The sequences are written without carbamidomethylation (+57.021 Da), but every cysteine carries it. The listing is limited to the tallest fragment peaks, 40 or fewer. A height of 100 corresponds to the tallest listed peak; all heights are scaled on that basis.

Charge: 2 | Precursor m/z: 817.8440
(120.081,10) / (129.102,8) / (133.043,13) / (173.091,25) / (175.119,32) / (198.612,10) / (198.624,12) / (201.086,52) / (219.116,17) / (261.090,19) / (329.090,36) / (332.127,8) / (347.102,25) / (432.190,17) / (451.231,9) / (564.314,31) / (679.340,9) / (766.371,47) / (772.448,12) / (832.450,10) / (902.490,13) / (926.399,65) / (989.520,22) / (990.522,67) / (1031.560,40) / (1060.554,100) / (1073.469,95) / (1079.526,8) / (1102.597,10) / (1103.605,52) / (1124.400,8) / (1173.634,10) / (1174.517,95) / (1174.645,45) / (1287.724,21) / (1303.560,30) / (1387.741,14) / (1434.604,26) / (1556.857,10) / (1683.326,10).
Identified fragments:
mz,ion
175.119,y1+
451.231,y3+
564.314,y4+
679.340,y5+
766.371,y6+
926.399,y7+
1073.469,y8+
1174.517,y9+
1303.560,y10+
1434.604,y11+
201.086,b2+
332.127,b3+
173.091,a2+
261.090,int EM
120.081,imm F
133.043,imm C(cam)
Top hit: AEMETFCSDLFER - confident
Monoisotopic mass: 1633.6752 Da; Error: -1.1 ppm; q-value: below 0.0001; Order not fixed by the main ion series: A1-E2, F11-E12

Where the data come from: The biological material was derived from Schistosoma mansoni. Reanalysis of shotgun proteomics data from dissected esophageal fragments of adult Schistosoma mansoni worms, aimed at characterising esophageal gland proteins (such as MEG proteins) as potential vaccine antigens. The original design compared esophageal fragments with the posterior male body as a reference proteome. Sample conditions: material: esophageal fragment of adult worm; time: adult, 45 days after mouse infection. Enzyme: trypsin. Spectra were acquired on Q Exactive HF.